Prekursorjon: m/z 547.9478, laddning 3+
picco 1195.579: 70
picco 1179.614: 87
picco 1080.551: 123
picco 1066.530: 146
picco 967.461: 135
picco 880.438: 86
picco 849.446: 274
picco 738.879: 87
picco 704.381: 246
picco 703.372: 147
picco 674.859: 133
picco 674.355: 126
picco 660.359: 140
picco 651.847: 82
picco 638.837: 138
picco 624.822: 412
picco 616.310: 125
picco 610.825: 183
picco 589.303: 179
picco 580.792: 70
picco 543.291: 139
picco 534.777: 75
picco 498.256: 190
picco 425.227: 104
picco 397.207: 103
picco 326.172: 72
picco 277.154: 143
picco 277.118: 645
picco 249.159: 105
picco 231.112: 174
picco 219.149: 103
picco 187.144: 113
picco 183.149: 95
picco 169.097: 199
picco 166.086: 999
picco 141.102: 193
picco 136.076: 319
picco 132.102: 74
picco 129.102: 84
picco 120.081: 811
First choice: APIDKKGNFNYVEF
Reliability: fairly confident
PTMs: none
Precursor error: +1.0 ppm
Explained intensity: 57%
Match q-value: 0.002
From protein: Myosin regulatory light polypeptide 9 (MYL9, P24844)
Position in protein: 146-159
Organism: Homo sapiens
Observed mass: 1640.822 Da
Residues the ladder does not order: A1-P2, I3-D4, K5-N10
Marked peaks: 166.086 (y1); 120.081 (immonium F); 277.118 (y2-H2O); 624.822 (b11²⁺); 136.076 (immonium Y); 169.097 (b2); 141.102 (a2); 543.291 (b10²⁺); 674.859 (b12²⁺ isotope); 674.355 (b12²⁺); 616.310 (b11-NH3²⁺); 397.207 (b4); 738.879 (b13²⁺); 534.777 (b10-NH3²⁺); 326.172 (internal PID)

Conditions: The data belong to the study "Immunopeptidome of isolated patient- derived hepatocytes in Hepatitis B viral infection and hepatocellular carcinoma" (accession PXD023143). Derived from Homo sapiens. Sample conditions: extract: HLA-I bound peptides (immunoprecipitation). Digestion enzyme: none used. MS2 spectra: HCD, acquired on Orbitrap Fusion Lumos.